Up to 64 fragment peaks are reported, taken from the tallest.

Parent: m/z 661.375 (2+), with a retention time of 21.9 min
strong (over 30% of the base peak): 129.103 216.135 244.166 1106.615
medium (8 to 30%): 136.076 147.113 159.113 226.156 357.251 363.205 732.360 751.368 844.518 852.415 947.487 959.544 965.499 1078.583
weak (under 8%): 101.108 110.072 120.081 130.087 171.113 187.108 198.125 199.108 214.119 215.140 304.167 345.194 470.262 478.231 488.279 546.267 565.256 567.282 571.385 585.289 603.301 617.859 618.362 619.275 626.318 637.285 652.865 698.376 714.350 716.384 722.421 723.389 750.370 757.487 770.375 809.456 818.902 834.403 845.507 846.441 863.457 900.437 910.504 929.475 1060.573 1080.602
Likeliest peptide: SKFDSSVTIIPK (secure)
Intensity explained: 78% | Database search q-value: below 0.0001 | Species: Methanococcus maripaludis | Neutral mass: 1320.735 Da
Ions assigned:
K immonium	101.108
F immonium	120.081
y1-H2O	129.103
y1-NH3	130.087
y1	147.113
int SV-CO	159.113
int SV	187.108
b2-H2O	198.125
b2-NH3	199.108
int TI	215.140
b2	216.135
y2-H2O	226.156
y2	244.166
b3-H2O	345.194
y3	357.251
b3	363.205
b4	478.231
y5	571.385
y11 2+	617.859
y11 2+ M+1	618.362
prec-NH3 2+	652.865
b7	751.368
y7	757.487
b8-H2O	834.403
y8	844.518
b8	852.415
b9-H2O	947.487
y9	959.544
b9	965.499
b10-H2O	1060.573
b10	1078.583
y10	1106.615

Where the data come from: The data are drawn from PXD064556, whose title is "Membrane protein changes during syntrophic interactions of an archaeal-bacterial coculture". The study's record names Nitratidesulfovibrio vulgaris str. Hildenborough and Methanococcus maripaludis S2. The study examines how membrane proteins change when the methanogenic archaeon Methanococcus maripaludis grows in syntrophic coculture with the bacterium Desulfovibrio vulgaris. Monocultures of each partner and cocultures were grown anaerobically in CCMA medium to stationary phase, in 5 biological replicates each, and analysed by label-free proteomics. Recorded for this sample: material: whole cells; medium: CCMA medium, anaerobic, 37 °C; time: stationary phase. The sample was digested using trypsin. Measured on Orbitrap Exploris 480 (HCD).